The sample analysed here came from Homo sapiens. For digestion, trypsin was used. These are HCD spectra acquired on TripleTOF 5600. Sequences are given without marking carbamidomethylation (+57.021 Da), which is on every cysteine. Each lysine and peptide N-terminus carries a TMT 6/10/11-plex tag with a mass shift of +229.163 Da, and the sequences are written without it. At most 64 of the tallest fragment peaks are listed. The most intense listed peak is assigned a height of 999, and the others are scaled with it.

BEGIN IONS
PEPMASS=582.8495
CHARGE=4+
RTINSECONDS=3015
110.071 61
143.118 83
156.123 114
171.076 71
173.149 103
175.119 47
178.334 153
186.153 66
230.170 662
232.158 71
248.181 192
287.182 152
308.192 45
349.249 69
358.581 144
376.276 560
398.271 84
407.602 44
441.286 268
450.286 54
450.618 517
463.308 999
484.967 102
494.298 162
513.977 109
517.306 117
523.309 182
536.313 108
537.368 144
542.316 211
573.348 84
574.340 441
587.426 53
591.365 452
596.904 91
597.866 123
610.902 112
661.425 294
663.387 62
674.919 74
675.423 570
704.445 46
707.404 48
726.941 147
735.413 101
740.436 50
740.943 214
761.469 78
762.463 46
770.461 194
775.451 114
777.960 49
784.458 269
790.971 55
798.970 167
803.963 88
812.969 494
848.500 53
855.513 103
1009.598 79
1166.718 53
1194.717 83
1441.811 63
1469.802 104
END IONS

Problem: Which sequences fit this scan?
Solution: KKEFEMSGLQSK
ID confidence: 99%
Also possible: none close

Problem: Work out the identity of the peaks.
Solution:
  463.308 y2
  230.170 tag ion
  675.423 b5++
  376.276 y1
  450.618 b5+++
  812.969 b8++
  591.365 y3
  574.340 y3-NH3
  784.458 b7++
  740.943 b6++
  542.316 b8+++
  523.309 b7+++
  494.298 b6+++
  287.182 y3-H2O++
  537.368 b3++
  358.581 b3+++
  775.451 b7-H2O++
  610.902 b4++
  803.963 b8-H2O++
  761.469 y5
  232.158 y2++
  587.426 b1
  848.500 y6
  704.445 y4
  407.602 b4+++

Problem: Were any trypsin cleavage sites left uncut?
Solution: No cut occurred after K1 and K2, so the count is 2.

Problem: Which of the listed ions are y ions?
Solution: y1, y2, y3, y4, y5 and y6.

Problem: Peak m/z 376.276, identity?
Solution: m/z: 376.276 | Ion: y1 | Description: the last residue (K), charge 1+

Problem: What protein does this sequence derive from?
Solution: Myosin-1 (MYH1, P12882), residues 1086 to 1097.